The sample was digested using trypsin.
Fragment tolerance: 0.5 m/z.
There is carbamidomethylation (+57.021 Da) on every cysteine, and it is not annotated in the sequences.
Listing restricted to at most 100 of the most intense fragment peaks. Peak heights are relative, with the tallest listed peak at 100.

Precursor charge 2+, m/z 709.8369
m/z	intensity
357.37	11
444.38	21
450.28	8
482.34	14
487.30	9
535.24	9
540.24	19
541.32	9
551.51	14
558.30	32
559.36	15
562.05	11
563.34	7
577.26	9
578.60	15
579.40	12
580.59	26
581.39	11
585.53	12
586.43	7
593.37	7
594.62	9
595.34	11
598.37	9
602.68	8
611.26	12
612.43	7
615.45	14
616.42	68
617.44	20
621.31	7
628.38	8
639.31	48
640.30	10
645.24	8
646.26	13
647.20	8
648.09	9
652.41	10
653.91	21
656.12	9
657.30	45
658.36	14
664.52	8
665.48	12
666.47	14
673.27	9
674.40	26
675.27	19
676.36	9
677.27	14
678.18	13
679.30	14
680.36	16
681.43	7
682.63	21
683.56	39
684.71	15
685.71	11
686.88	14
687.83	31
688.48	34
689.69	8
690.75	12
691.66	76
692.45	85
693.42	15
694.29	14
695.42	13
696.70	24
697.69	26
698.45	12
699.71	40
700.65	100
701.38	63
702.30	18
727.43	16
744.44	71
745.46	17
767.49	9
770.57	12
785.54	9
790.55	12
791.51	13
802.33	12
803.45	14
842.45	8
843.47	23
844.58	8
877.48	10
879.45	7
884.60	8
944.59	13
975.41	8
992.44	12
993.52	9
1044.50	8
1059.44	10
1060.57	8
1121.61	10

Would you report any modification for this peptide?
The answer is no.

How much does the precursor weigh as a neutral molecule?
Subtract 1.00728 from the m/z and multiply the result by 2: 1417.659 Da.

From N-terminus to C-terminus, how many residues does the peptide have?
The peptide is 13 residues long.

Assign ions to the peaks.
357.37 = y3 +PLK | 444.38 = y4 +S | 559.36 = y5 +D | 616.42 = y6 +G | 744.44 = y7 +Q | 843.47 = y8 +V | 944.59 = y9 +T | 645.24 = y12^2 +TED | 803.45 = b7 | 975.41 = b9 +GD | 598.37 = y6-H2O | 727.43 = y7-NH3 | 558.30 = b5-H2O | 657.30 = b6-H2O | 842.45 = b8-H2O | 1044.50 = b10-H2O | 700.65 = p-H2O^2 | 617.44 = y6+i | 658.36 = b6-H2O+i | 745.46 = y7+i | 844.58 = y8+i

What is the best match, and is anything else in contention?
* ETEDTVQGDSPLK (0.99)

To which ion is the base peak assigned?
The identity of the m/z 700.65 peak is p-H2O^2: the whole peptide after loss of water.

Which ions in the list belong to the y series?
y3, y4, y5, y6, y7, y8, y9 and y12.

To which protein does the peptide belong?
Large ribosomal subunit protein mL42 (A0A8W8LRG5), residues 81 to 93 (not unique: other genes encoding it, 3).